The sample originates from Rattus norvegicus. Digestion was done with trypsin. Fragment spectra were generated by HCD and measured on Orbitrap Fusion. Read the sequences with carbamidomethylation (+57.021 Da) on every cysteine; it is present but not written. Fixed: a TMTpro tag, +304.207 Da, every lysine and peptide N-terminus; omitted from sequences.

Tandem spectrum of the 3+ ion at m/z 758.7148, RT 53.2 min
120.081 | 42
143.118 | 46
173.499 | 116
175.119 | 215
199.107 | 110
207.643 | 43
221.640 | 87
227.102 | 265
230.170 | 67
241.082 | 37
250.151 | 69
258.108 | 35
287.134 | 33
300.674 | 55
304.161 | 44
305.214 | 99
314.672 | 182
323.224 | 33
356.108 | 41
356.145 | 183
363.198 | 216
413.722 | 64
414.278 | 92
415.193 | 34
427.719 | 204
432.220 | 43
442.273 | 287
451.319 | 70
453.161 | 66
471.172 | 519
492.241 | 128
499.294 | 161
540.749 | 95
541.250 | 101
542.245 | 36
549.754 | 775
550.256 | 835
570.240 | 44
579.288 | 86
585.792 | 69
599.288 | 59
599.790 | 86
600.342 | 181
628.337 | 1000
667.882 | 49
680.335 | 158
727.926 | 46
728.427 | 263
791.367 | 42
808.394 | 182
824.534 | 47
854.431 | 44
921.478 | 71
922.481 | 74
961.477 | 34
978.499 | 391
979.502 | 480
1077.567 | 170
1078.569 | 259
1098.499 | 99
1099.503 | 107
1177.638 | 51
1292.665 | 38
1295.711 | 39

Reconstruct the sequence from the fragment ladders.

Neutral mass 2273.123 Da (precursor m/z 758.7148, 3+).

Series: y; read from: C-terminus; start: water plus a proton (19.018):
y1 175.119: +156.101 = R
y2 304.161: +129.042 = E
y3 432.220: +128.059 = Q
y4 579.288: +147.068 = F
y5 680.335: +101.047 = T
y6 808.394: +128.059 = Q
y7 921.478: +113.084 = L/I
y8 978.499: +57.021 = G
y9 1077.567: +99.068 = V
From the end of the y ladder to the whole peptide (MH+): 1196.56 = residues left unassigned

b series, read from the N-terminus, beginning at a proton (1.007):
b1 442.273: +441.266 = H with the terminal +304.21
b2 499.294: +57.021 = G
b3 628.337: +129.043 = E
b5 854.431: +226.094 = possibly E + P (order not shown)
b7 1098.499: +244.068 = possibly D + E (order not shown)

b 1098.499 plus y 1077.567 differs from the neutral mass plus two protons by 99.07 = V

That gives HGE[226.094 Da][244.068 Da]VVGLQTFQER; these steps do not settle the rest. Read L as L or I.

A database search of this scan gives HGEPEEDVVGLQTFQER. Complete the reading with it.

The gap of 226.094 is PE, calculated 226.095.
The gap of 244.068 is ED, calculated 244.070.
The peptide's calculated mass is 2273.125 Da.

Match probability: 99%
Fragment annotation: 120.081 (imm F); 175.119 (y1+); 199.107 (int. EP-CO); 221.640 (b1++); 227.102 (int. EP); 250.151 (b2++); 258.108 (int. QE); 287.134 (y2-NH3+); 304.161 (y2+); 305.214 (cleaved tag); 314.672 (b3++); 356.145 (int. EPE); 363.198 (b4++); 414.278 (a1+); 415.193 (y3-NH3+); 427.719 (b5++); 432.220 (y3+); 442.273 (b1+); 471.172 (int. PEED); 492.241 (b6++); 499.294 (b2+); 540.749 (b7-H2O++); 541.250 (b7-H2O++ M+1); 549.754 (b7++); 550.256 (b7++ M+1); 570.240 (int. PEEDV); 579.288 (y4+); 599.288 (b8++); 599.790 (b8++ M+1); 600.342 (a3+); 628.337 (b3+); 680.335 (y5+); 791.367 (y6-NH3+); 808.394 (y6+); 854.431 (b5+); 921.478 (y7+); 922.481 (y7+ M+1); 961.477 (y8-NH3+); 978.499 (y8+); 979.502 (y8+ M+1); 1077.567 (y9+); 1098.499 (b7+); 1099.503 (b7+ M+1)